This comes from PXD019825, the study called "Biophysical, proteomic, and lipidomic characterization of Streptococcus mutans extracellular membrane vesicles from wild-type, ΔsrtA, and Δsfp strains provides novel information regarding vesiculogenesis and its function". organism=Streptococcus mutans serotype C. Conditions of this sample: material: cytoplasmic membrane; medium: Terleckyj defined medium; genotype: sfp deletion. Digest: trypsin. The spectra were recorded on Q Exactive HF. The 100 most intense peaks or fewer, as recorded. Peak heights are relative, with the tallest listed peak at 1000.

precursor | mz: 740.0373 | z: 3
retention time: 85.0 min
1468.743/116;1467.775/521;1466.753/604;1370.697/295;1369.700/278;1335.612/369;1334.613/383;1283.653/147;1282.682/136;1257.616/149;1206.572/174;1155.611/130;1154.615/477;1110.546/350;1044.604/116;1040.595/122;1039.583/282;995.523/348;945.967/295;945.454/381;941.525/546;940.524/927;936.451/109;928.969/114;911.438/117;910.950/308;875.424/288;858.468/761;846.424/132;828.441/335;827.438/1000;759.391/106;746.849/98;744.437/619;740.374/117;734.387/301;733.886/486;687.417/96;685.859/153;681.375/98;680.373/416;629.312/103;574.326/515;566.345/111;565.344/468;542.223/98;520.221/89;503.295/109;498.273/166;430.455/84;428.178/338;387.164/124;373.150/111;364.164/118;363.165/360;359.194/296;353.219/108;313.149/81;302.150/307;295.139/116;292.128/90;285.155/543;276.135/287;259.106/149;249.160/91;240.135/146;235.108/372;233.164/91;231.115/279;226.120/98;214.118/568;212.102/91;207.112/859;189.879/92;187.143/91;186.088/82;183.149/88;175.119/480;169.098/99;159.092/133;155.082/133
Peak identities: {"175.119": "y1 +R", "565.344": "y4 +YVK", "680.373": "y5 +D", "827.438": "y6 +F", "940.524": "y7 +I", "1039.583": "y8 +V", "1154.615": "y9 +D", "1282.682": "y10 +Q", "1369.700": "y11 +S", "1466.753": "y12 +P", "733.886": "y12++", "235.108": "b2 +AY", "363.165": "b3 +Q", "846.424": "y14-NH3++", "207.112": "a2", "295.139": "int. PSQ-H2O", "313.149": "int. PSQ", "428.178": "int. PSQD", "566.345": "y4 13C", "681.375": "y5 13C", "734.387": "y12++ 13C", "828.441": "y6 13C", "941.525": "y7 13C", "1040.595": "y8 13C", "1155.611": "y9 13C", "1370.697": "y11 13C"}
Ranking: {"AYQFQNPSQDVIFDYVKR": 0.99}
Elemental formula: C102H148N26O30; Calculated monoisotopic mass: 2217.0855 Da; Precursor mass error: +2.1 ppm; Bonds covered: 12 of 17; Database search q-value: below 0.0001; Protein match: CoA-binding protein (IGS65_006360, A0AAX1K0T3); Protein's organism: Streptococcus mutans; Neutral mass: 2217.090 Da